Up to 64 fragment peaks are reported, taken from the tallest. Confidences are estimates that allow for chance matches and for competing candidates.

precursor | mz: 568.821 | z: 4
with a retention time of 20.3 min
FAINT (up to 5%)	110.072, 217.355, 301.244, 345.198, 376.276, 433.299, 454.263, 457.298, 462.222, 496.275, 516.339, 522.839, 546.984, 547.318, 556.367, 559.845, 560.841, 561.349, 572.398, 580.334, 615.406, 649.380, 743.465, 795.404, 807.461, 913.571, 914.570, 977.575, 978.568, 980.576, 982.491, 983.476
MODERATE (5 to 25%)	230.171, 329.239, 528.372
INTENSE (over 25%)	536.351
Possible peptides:
1. [TMT6plex]-SHLSGNPQNQGHTLPVK[TMT6plex] [low, 60%]
2. something unlisted [low, 40%]
Measured neutral mass: 2271.255 Da
Matched peaks:
376.276	y1
572.398	y3
454.263	b2
110.072	immonium H
230.171	intact tag

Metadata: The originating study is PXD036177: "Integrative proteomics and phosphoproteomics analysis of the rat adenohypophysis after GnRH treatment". Taxonomy: Rattus norvegicus. Sample conditions: material: adenohypophysis; multiplexed conditions: negative control and GnRH (gonadorelin) treated. Cleavage enzyme: trypsin. Fragmentation by HCD; spectra measured on Q Exactive HF.